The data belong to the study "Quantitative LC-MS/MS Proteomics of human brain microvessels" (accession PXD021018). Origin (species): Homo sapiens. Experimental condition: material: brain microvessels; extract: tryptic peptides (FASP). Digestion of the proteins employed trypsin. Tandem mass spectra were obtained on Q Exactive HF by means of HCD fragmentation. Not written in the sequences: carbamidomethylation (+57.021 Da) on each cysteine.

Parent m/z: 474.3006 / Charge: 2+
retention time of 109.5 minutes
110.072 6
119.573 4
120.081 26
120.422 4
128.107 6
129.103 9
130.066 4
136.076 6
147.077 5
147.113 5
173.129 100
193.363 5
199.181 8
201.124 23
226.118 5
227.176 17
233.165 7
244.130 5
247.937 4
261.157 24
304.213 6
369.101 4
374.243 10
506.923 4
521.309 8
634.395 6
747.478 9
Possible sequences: {"SIILFLNK": "75%", "SLILFLNK": "25%"}
Observed mass: 946.587 Da
Assignments (best match): [(120.081, "F immonium"), (129.103, "y1-H2O"), (147.113, "y1"), (173.129, "a2"), (199.181, "internal II-CO"), (201.124, "b2"), (227.176, "internal II"), (244.130, "y2-NH3"), (261.157, "y2"), (374.243, "y3"), (521.309, "y4"), (634.395, "y5"), (747.478, "y6")]